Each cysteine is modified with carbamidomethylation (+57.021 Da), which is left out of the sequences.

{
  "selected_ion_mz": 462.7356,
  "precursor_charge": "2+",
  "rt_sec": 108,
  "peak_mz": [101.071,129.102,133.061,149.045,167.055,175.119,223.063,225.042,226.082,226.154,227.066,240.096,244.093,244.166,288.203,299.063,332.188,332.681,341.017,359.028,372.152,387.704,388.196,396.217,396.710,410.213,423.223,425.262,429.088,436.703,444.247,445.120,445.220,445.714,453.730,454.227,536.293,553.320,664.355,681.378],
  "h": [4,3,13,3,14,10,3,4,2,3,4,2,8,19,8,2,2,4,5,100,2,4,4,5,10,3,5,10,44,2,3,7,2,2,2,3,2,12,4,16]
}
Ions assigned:
- y_1, 175.119
- y_2, 288.203
- y_3, 425.262
- y_4, 553.320
- y_5, 681.378
- b_2, 244.093
- b_3, 372.152
- y_4-NH3, 536.293
- y_5-NH3, 664.355
- y_5-NH3^2, 332.681
- y_6-NH3^2, 396.710
- b_2-H2O, 226.082
- b_2-NH3, 227.066
- prec-H2O^2, 453.730
- prec-NH3^2, 454.227
- immonium Q, 101.071
Call: DQQQHLR
Certainty: 99%
Modifications: none | Elemental formula: C37H61N15O13 | Theoretical neutral mass: 923.4573 Da | Precursor error: -0.7 ppm | Share of listed intensity explained: 28% | Cleavages seen: 5 of 6 | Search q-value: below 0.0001

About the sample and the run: The sample is from Marchantia polymorpha. Sample conditions: run type: fraction series; material: thallus with rhizoids; pooled conditions: Tak-1, Tak-2, Mpfer-1, Mpmri-1; extract: strong cation exchange fractionation; fraction: SCX fraction 8. The peptides result from digestion with trypsin. MS/MS on Q Exactive Plus, fragmentation by HCD.